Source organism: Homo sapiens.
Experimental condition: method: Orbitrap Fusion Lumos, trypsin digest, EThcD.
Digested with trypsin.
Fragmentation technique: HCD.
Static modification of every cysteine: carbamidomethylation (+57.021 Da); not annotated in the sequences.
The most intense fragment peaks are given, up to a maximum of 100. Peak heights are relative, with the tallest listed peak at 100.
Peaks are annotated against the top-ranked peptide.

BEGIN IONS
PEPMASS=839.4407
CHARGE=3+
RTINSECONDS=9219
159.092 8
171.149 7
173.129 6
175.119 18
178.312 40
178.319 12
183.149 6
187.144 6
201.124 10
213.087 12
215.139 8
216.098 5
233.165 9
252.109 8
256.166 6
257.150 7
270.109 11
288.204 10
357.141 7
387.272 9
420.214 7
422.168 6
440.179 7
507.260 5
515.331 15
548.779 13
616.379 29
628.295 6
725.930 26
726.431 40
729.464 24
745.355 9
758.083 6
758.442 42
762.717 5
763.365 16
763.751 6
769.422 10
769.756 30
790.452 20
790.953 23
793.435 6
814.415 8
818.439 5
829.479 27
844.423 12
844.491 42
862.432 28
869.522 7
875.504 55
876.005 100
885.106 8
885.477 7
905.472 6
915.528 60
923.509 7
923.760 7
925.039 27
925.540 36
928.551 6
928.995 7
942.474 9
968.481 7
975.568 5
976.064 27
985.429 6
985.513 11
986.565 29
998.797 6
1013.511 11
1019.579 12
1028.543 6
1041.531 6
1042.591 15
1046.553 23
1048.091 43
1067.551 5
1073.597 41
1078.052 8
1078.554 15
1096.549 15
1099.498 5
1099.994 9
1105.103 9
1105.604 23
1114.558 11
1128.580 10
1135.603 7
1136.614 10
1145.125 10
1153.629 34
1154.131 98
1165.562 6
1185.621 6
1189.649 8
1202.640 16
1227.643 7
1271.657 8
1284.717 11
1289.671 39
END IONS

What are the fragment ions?
175.119 = y1 +R, 288.204 = y2 +L, 387.272 = y3 +V, 515.331 = y4 +Q, 616.379 = y5 +T, 729.464 = y6 +L, 844.491 = y7 +N(deam), 915.528 = y8 +A, 986.565 = y9 +A, 1073.597 = y10 +S, 1202.640 = y11 +E, 1289.671 = y12 +S, 1128.580 = y20++, 814.415 = b6, 942.474 = b7 +Q, 1013.511 = b8 +A, 507.260 = b8++, 1114.558 = b9 +T, 1227.643 = b10 +I, 1185.621 = y11-NH3, 1271.657 = y12-H2O, 1096.549 = b9-H2O, 548.779 = b9-H2O++, 233.165 = a2, 985.513 = a8

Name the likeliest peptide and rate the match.
FLKDFYQATISESAAN(deam)LTQVLR
Reliability: 0.99